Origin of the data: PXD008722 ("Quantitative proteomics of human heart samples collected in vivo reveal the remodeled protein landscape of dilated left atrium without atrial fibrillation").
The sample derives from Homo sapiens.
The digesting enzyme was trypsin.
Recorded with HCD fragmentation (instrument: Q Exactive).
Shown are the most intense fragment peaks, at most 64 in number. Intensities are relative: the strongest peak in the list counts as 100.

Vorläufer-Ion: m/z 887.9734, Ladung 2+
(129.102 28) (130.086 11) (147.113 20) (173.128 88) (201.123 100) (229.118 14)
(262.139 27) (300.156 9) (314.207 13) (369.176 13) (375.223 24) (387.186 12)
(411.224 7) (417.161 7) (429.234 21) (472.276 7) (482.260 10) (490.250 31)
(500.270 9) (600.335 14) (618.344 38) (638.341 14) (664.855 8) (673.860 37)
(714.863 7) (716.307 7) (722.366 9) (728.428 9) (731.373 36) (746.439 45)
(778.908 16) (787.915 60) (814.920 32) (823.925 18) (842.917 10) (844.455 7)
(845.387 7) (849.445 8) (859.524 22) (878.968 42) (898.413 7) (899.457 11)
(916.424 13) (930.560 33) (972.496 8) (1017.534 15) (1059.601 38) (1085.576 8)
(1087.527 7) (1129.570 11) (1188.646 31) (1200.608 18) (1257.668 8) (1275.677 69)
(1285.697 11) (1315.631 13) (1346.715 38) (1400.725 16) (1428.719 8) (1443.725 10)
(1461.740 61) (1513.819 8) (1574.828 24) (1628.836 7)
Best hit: SLLDASEEAIKKDLDK (99%)
Calculated mass: 1773.9360 Da
Precursor error: -2.1 ppm
Matched intensity: 88%
Backbone bonds with an ion: 15 of 15
Protein match: Vinculin (VCL, P18206)
Residues the ladder does not order: none
Ion assignments:
129.102 y1-H2O
130.086 y1-NH3
147.113 y1
173.128 a2
201.123 b2
229.118 internal-LD
262.139 y2
300.156 internal-LDA
314.207 b3
375.223 y3
387.186 internal-LDAS
411.224 b4-H2O
417.161 internal-ASEE
429.234 b4
472.276 a5
482.260 b5-H2O
490.250 y4
500.270 b5
600.335 y5-H2O
618.344 y5
638.341 y11²⁺
664.855 y12-H2O²⁺
673.860 y12²⁺
722.366 y13-H2O²⁺
728.428 y6-H2O
731.373 y13²⁺
746.439 y6
778.908 y14-H2O²⁺
787.915 y14²⁺
814.920 b15²⁺
844.455 y15²⁺
845.387 b8
859.524 y7
878.968 precursor-H2O²⁺
898.413 b9-H2O
916.424 b9
930.560 y8
1059.601 y9
1188.646 y10
1257.668 y11-H2O
1275.677 y11
1285.697 b12
1346.715 y12
1400.725 b13
1443.725 y13-H2O
1461.740 y13
1513.819 b14
1574.828 y14
1628.836 b15